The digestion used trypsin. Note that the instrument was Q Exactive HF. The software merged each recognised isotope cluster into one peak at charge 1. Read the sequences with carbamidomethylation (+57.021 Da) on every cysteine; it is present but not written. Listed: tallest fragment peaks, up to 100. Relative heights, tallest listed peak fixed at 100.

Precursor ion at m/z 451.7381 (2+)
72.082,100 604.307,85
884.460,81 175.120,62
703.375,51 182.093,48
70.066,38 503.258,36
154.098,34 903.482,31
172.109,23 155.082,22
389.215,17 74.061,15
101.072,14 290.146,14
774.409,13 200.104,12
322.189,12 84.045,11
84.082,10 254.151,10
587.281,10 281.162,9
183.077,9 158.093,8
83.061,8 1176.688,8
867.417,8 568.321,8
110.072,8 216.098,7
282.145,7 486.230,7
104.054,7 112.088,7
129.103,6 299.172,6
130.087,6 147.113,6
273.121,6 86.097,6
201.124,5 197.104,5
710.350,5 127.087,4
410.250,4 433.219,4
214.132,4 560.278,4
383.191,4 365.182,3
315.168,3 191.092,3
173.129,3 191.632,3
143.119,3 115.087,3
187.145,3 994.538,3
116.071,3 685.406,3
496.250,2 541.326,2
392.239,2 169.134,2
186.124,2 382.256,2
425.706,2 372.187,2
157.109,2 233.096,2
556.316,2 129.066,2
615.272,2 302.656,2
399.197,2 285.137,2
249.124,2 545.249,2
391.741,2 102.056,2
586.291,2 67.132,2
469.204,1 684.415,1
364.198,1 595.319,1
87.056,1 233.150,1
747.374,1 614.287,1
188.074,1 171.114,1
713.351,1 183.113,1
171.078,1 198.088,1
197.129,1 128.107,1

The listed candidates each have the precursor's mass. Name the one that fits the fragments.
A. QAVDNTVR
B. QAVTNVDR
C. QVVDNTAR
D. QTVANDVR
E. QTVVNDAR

B

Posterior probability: 99%
Peak annotations: immonium V = 72.08; immonium T = 74.06; immonium Q-NH3 = 84.05; immonium N = 87.06; a1 = 101.07; immonium R-NH3 = 112.09; int(AV-CO) = 143.12; y1-H2O = 157.11; y1-NH3 = 158.09; int(AV) = 171.11; a2 = 172.11; int(VT-CO) = 173.13; y1 = 175.12; b2-H2O = 182.09; b2-NH3 = 183.08; int(VT-H2O) = 183.11; int(TN-H2O) = 198.09; b2 = 200.10; int(VT) = 201.12; int(TN) = 216.10; y2-NH3 = 273.12; b3-H2O = 281.16; b3-NH3 = 282.15; y2 = 290.15; b3 = 299.17; y5++ = 302.66; int(VTN) = 315.17; y3-NH3 = 372.19; b4-NH3 = 383.19; y3 = 389.22; y4-NH3 = 486.23; b5-H2O = 496.25; y4 = 503.26; y5-H2O = 586.29; y5-NH3 = 587.28; b6-H2O = 595.32; y5 = 604.31; y6 = 703.38; b7-H2O = 710.35; y7 = 774.41